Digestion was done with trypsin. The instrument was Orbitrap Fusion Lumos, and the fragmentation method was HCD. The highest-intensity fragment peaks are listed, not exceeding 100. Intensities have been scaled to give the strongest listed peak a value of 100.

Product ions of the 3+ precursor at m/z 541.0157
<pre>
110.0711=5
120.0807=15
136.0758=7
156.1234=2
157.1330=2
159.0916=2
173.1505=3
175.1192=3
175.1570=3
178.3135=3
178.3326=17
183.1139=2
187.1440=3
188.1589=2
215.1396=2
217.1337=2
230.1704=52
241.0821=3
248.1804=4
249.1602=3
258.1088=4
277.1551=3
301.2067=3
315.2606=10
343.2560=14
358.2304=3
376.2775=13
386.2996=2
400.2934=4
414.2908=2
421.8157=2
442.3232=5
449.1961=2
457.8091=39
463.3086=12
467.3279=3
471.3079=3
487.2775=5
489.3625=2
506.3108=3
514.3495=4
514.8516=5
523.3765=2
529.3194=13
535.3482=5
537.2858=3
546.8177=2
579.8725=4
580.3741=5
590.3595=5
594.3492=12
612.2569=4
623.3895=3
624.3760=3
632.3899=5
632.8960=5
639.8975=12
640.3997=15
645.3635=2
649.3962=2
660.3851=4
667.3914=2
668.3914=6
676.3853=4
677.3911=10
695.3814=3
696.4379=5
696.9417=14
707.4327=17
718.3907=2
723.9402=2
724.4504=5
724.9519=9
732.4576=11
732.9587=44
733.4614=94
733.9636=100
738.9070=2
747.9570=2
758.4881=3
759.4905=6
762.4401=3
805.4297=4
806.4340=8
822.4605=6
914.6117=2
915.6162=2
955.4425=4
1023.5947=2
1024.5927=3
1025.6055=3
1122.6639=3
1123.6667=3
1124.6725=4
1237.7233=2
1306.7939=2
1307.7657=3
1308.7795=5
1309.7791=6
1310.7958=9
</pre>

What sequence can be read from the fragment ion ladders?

Precursor m/z 541.0157, charge 3+, neutral mass 1620.025 Da.

The y series is read from the C-terminus and starts from water plus a proton (19.018):
y1 376.2775: +357.2597 = K(+229.16)
y2 463.3086: +87.0311 = S
y3 594.3492: +131.0406 = M
y4 707.4327: +113.0835 = L/I
y5 822.4605: +115.0278 = D
MH+ minus the last y ion: 798.57 = a stretch of undetermined residues

b series from the N-terminal end, starting value H+ (1.007):
b1 343.2560: +342.2487 = L/I with the terminal +229.16
b2 442.3232: +99.0672 = V
b4 914.6117: +472.2885 = a gap that could be D + K(+229.16)

The complement of y 822.4605 lies 357.26 from b 442.3232: K(+229.16)

The match is the peptide (tmt)-IVK(tmt)DLMSK(tmt). Its calculated mass is 1620.025 Da. Telling L from I takes more than these masses.

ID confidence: 99%
Fragment annotation: 230.1704 [cleaved tag], 315.2606 [a1], 343.2560 [b1], 376.2775 [y1], 400.2934 [b3²⁺], 442.3232 [b2], 457.8091 [b4²⁺], 463.3086 [y2], 514.3495 [b5²⁺], 514.8516 [b5²⁺ isotope], 535.3482 [parent-NH3³⁺], 579.8725 [b6²⁺], 580.3741 [b6²⁺ isotope], 590.3595 [y6²⁺], 594.3492 [y3], 623.3895 [b7²⁺], 639.8975 [y7²⁺], 640.3997 [y7²⁺ isotope], 707.4327 [y4], 805.4297 [y5-NH3], 822.4605 [y5], 914.6117 [b4]